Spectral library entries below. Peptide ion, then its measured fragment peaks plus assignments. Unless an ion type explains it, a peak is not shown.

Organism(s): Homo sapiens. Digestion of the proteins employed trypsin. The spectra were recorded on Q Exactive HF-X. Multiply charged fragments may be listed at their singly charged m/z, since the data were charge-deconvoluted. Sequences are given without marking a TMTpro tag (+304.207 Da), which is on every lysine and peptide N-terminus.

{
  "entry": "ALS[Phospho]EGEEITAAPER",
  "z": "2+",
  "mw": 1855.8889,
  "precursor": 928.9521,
  "mz": [112.087, 175.119, 244.130, 298.140, 305.214, 341.182, 348.257, 376.251, 384.188, 401.215, 455.225, 472.252, 489.337, 543.289, 558.357, 644.337, 687.402, 757.420, 1002.508, 1072.526, 1183.553, 1201.574, 1270.591, 1383.678],
  "intensity": [224, 999, 243, 142, 625, 155, 282, 693, 433, 268, 131, 208, 315, 120, 176, 256, 151, 238, 307, 354, 134, 288, 208, 425],
  "annotation": ["imm(R-NH3)", "y1", "int(TAA)", "int(APE)", "cleaved tag", "int(TAAP)", "a1", "b1", "y3-NH3", "y3", "y4-NH3", "y4", "b2", "y5", "b3-H3PO4", "y6", "b4-H3PO4", "y7", "b7-H3PO4", "y10", "y11-H2O", "y11", "y12-H3PO4", "y13-H3PO4"]
}
Reliability: 0.99

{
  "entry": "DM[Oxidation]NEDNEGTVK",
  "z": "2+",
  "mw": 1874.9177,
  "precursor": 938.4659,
  "mz": [305.214, 392.247, 420.242, 451.320, 503.278, 550.389, 617.322, 651.437, 708.458, 746.365, 837.500, 861.392, 925.389, 951.544, 975.437, 1039.430, 1066.568, 1104.480, 1161.499, 1168.473, 1262.544, 1309.658, 1361.618, 1392.690, 1425.617, 1875.923],
  "intensity": [282, 159, 735, 999, 66, 307, 84, 145, 426, 135, 107, 358, 107, 396, 70, 68, 144, 247, 119, 97, 144, 54, 175, 126, 57, 455],
  "annotation": ["cleaved tag", "a1", "b1", "y1", "b2-CH4SO", "y2", "b3-CH4SO", "y3", "y4", "b4-CH4SO", "y5", "b5-CH4SO", "b5", "y6", "b6-CH4SO", "b6", "y7", "b7-CH4SO", "b8-CH4SO", "b7", "b9-CH4SO", "y9", "b10-CH4SO", "y10-CH4SO", "b10", "p"]
}
Reliability: 0.99

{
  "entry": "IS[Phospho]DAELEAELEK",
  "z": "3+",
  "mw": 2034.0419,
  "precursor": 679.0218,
  "mz": [173.092, 183.076, 201.087, 215.139, 226.163, 243.134, 281.680, 305.214, 314.171, 330.130, 418.299, 451.320, 487.320, 562.352, 580.363, 602.346, 673.384, 693.446, 700.324, 771.360, 802.427, 822.488, 872.413, 893.526, 900.404, 915.510, 1004.561, 1013.487, 1044.554, 1115.587, 1142.528, 1244.633],
  "intensity": [77, 93, 266, 158, 33, 296, 84, 98, 84, 41, 91, 705, 38, 150, 706, 211, 223, 342, 113, 176, 966, 95, 41, 74, 999, 180, 34, 116, 133, 62, 48, 63],
  "annotation": ["int(AE-CO)", "int(AE-H2O)", "int(AE)", "int(EL-CO)", "y1++", "int(EL)", "y2-H2O++", "cleaved tag", "int(AEL)", "int(EAE)", "b1", "y1", "b2-H3PO4", "y2-H2O", "y2", "b3-H3PO4", "b4-H3PO4", "y3", "b3", "b4", "b5-H3PO4", "y4", "a5", "y5", "b5", "b6-H3PO4", "y6-H2O", "b6", "b7-H3PO4", "b8-H3PO4", "b7", "b9-H3PO4"]
}
Reliability: 0.99

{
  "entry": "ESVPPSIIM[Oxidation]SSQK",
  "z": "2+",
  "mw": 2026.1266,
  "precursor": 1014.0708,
  "mz": [185.092, 282.145, 305.214, 395.229, 406.263, 434.257, 451.320, 493.294, 503.277, 508.313, 521.289, 562.354, 579.380, 592.362, 602.347, 620.357, 666.411, 717.409, 753.443, 836.480, 900.477, 949.566, 1246.732, 1343.784, 1407.784, 2027.131],
  "intensity": [46, 35, 220, 78, 40, 327, 415, 112, 91, 76, 696, 64, 72, 453, 195, 831, 156, 72, 163, 241, 35, 138, 122, 999, 256, 166],
  "annotation": ["int(PS)", "int(PPS)", "cleaved tag", "int(PPSI)", "a1", "b1", "y1", "a2", "b2-H2O", "int(PPSII)", "b2", "y2-NH3", "y2", "a3", "b3-H2O", "b3", "y3", "b4", "y4", "y5-CH4SO", "y5", "y6-CH4SO", "y9-CH4SO", "y10-CH4SO", "y10", "p"]
}
Reliability: 0.99

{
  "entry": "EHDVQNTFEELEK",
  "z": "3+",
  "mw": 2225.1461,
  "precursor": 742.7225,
  "mz": [110.072, 120.081, 216.098, 243.109, 249.123, 259.092, 277.118, 286.161, 305.214, 406.160, 434.257, 451.320, 505.747, 562.353, 564.782, 571.315, 580.363, 629.807, 686.343, 693.447, 785.411, 822.490, 913.468, 933.528, 951.531, 1027.512, 1098.597, 1110.549],
  "intensity": [152, 107, 37, 39, 35, 40, 40, 110, 143, 27, 158, 497, 35, 61, 75, 49, 354, 26, 999, 157, 452, 114, 352, 25, 116, 246, 62, 341],
  "annotation": ["imm(H)", "imm(F)", "int(NT)", "int(QN)", "int(TF)", "int(EE)", "int(FE)", "b2++", "cleaved tag", "int(FEE)", "b1", "y1", "b6-NH3++", "y2-H2O", "b7++", "b2", "y2", "b8-NH3++", "b3", "y3", "b4", "y4", "b5", "y5-H2O", "y5", "b6", "y6", "b7-H2O"]
}
Reliability: 0.99